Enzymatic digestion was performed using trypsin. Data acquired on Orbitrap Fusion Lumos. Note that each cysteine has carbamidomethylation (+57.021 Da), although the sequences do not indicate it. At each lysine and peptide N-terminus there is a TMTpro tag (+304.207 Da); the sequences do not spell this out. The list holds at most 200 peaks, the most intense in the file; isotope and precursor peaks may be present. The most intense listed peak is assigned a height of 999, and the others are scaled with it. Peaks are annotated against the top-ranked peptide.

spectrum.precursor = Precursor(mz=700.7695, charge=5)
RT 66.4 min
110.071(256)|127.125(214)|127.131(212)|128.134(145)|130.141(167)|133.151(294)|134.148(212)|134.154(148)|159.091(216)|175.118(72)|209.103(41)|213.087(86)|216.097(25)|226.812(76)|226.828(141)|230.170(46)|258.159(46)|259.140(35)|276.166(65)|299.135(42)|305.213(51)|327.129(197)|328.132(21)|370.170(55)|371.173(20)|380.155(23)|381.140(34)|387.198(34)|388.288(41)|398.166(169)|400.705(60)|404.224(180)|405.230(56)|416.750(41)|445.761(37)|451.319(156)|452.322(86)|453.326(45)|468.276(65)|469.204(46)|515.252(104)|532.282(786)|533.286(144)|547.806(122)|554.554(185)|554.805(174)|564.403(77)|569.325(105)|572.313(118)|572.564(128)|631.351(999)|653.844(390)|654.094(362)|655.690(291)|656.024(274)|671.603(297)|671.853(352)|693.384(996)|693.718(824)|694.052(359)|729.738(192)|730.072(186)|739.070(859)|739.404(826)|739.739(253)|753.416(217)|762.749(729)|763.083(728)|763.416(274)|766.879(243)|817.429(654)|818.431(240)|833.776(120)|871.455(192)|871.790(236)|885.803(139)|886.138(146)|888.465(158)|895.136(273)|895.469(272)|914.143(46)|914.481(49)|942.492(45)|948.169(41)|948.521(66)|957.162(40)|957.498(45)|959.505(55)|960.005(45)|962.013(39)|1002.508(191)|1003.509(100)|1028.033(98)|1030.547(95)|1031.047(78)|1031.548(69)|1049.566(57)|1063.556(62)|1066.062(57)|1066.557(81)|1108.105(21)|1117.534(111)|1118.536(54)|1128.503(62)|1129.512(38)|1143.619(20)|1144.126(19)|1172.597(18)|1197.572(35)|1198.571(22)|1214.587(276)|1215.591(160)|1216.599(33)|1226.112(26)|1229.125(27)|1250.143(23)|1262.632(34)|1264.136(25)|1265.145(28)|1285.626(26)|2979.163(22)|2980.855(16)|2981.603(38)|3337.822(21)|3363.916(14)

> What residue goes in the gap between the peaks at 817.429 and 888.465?
Difference 71.036, in line with alanine (A) (residue mass 71.037).

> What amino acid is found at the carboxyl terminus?
Arginine, i.e. R.

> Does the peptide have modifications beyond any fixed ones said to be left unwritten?
No.

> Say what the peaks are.
175.12 -> y1, 276.17 -> y2, 404.22 -> y3, 532.28 -> y4, 631.35 -> y5, 817.43 -> y6, 888.47 -> y7, 1002.51 -> y8, 1117.53 -> y9, 1214.59 -> y10, 1285.63 -> y11, 468.28 -> b1, 569.33 -> b2, 766.88 -> b10²⁺, 655.69 -> b11³⁺, 693.38 -> b12³⁺, 1108.11 -> b13²⁺, 739.07 -> b13³⁺, 1143.62 -> b14²⁺, 762.75 -> b14³⁺, 871.46 -> b17³⁺, 895.14 -> b18³⁺, 957.16 -> b19³⁺, 259.14 -> y2-NH3, 387.20 -> y3-NH3, 515.25 -> y4-NH3, 400.71 -> y6-NH3²⁺, 1197.57 -> y10-NH3, 209.10 -> int. HA, 213.09 -> int. PD, 327.13 -> int. PDN, 398.17 -> int. APDN, 110.07 -> H immonium, 159.09 -> W immonium, 305.21 -> tag ion, 127.13 -> reporter, 127.13 -> reporter, 128.13 -> reporter, 130.14 -> reporter, 133.15 -> reporter, 134.15 -> reporter, 134.15 -> reporter, 328.13 -> int. PDN+i, 405.23 -> y3+i, 533.29 -> y4+i, 656.02 -> b11³⁺+i, 693.72 -> b12³⁺+i, 694.05 -> b12³⁺+2i, 739.40 -> b13³⁺+i, 739.74 -> b13³⁺+2i, 763.08 -> b14³⁺+i, 763.42 -> b14³⁺+2i, 818.43 -> y6+i, 871.79 -> b17³⁺+i, 895.47 -> b18³⁺+i, 957.50 -> b19³⁺+i, 1003.51 -> y8+i, 1118.54 -> y9+i, 1144.13 -> b14²⁺+i, 1198.57 -> y10-NH3+i, 1215.59 -> y10+i, 1216.60 -> y10+2i

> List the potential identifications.
YTITFSRDEDKLHAPDNAWVQQTR
ID confidence: very strong

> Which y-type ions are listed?
y1, y2, y3, y4, y5, y6, y7, y8, y9, y10 and y11.

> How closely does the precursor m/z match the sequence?
The calculated m/z equals 700.7701; accordingly, the error equals -0.9 ppm.

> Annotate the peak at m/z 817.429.
That's y6 at m/z 817.429, in other words the last 6 residues (WVQQTR), charge 1+.

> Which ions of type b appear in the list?
b1, b2, b10, b11, b12, b13, b14, b17, b18 and b19.